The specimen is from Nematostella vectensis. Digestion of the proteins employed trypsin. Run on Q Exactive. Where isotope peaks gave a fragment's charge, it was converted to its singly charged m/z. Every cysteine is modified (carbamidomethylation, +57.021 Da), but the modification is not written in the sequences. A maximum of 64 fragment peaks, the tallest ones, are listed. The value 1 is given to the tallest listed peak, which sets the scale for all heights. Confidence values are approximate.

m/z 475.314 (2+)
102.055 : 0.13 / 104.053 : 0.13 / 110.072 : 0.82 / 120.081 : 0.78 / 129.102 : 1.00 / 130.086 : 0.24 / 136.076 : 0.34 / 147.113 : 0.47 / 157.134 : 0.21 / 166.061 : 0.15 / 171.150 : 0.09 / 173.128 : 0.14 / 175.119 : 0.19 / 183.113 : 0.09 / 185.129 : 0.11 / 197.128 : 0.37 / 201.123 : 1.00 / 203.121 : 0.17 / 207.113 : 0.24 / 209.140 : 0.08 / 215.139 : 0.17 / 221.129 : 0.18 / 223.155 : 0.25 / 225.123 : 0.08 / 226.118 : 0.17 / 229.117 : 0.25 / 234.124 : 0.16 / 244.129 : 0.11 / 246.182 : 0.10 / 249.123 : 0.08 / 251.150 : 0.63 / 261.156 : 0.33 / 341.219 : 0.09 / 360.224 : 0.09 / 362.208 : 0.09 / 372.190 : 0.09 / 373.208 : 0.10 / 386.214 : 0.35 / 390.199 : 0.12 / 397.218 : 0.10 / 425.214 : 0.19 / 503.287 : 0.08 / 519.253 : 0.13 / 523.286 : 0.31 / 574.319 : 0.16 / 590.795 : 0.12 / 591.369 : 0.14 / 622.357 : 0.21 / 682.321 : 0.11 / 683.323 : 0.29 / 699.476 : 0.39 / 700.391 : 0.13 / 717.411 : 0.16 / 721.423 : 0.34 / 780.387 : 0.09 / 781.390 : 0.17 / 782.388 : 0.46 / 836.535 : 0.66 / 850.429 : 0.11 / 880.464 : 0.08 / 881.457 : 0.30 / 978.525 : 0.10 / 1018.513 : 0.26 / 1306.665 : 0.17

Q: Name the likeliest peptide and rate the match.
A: LHLQVIVK
Reliability: secure, 99%

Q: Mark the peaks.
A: imm(H) (110.072), y1-H2O (129.102), y1-NH3 (130.086), y1 (147.113), a2 (223.155), y2 (246.182), b2 (251.150), int LQV (341.219), y6 (699.476), y7 (836.535)

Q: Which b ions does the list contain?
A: b2.

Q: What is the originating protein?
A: Vitellogenin (NEMVEDRAFT_v1g205229, A7S177), residues 1370 to 1377.

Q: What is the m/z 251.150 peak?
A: The peak at m/z 251.150 is the ion b2, which here means the first 2 residues (LH), charge 1+.